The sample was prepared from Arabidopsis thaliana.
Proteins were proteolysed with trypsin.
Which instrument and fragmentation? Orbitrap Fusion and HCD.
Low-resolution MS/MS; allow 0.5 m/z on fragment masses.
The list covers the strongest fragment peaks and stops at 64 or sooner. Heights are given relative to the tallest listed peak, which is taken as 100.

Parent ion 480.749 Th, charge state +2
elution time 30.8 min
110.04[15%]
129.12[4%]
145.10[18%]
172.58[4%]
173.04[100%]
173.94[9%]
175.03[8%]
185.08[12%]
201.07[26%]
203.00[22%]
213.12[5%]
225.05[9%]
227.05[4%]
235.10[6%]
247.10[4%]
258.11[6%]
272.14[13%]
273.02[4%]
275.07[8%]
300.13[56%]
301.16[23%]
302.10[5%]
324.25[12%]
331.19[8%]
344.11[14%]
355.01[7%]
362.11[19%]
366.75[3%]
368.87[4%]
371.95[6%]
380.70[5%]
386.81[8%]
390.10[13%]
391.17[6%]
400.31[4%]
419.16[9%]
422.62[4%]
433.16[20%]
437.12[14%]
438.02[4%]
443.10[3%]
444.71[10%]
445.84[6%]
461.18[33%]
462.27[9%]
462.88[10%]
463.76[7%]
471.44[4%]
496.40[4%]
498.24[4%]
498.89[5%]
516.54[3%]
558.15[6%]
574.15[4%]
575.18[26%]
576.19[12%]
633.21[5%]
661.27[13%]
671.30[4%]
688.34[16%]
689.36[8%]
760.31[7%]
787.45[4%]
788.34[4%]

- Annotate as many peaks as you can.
  a2 (173.04) | y3 or b3 (300.13) | b2 (201.07) | y2 (203.00) | imm H (110.04) | y4 (437.12) | a3 (272.14) | y6 or b6 (661.27) | y2-H2O (185.08) | y4-H2O (419.16) | y6^2 or b6^2 (331.19) | y7 (760.31) | y7^2 (380.70) | y5 (574.15) | y4 iso1 (438.02)

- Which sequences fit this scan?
  SLVSHHPPS [almost certain, 98%]

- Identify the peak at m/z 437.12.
  It is y4 at m/z 437.12: the last 4 residues (HPPS), charge 1+.

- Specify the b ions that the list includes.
  b2.

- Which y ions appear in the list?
  y2, y4, y5 and y7.